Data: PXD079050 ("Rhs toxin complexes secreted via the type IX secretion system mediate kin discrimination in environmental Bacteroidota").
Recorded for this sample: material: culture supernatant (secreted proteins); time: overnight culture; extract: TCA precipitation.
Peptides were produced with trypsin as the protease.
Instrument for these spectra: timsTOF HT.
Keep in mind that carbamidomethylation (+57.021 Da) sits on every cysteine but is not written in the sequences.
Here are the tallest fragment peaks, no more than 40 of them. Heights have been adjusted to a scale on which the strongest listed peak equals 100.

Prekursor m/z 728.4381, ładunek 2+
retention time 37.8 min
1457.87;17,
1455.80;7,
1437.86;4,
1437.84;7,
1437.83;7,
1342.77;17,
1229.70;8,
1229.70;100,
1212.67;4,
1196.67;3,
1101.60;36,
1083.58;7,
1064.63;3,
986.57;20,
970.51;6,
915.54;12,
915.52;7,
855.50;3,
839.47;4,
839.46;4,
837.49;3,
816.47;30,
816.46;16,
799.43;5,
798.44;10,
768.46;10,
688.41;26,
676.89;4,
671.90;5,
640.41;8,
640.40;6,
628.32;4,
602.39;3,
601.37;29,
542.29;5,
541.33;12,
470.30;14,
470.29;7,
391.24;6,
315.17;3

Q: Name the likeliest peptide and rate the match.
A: LIKDAVQSPLMLK
P(correct): 99%
Other contenders: none in contention

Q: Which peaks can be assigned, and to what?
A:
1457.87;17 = ?,
1455.80;7 = ?,
1437.86;4 = ?,
1437.84;7 = ?,
1437.83;7 = ?,
1342.77;17 = y12,
1229.70;8 = ?,
1229.70;100 = y11,
1212.67;4 = y11-NH3,
1196.67;3 = b11,
1101.60;36 = y10,
1083.58;7 = y10-H2O,
1064.63;3 = ?,
986.57;20 = y9,
970.51;6 = ?,
915.54;12 = y8,
915.52;7 = ?,
855.50;3 = b8,
839.47;4 = ?,
839.46;4 = ?,
837.49;3 = b8-H2O,
816.47;30 = ?,
816.46;16 = y7,
799.43;5 = y7-NH3,
798.44;10 = ?,
768.46;10 = b7,
688.41;26 = y6,
676.89;4 = ?,
671.90;5 = y12++,
640.41;8 = ?,
640.40;6 = b6,
628.32;4 = ?,
602.39;3 = ?,
601.37;29 = y5,
542.29;5 = y10-H2O++,
541.33;12 = b5,
470.30;14 = b4,
470.29;7 = ?,
391.24;6 = y3,
315.17;3 = int KDA

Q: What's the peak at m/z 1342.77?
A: Ion y12 is the peak at m/z 1342.77: the last 12 residues (IKDAVQSPLMLK), charge 1+.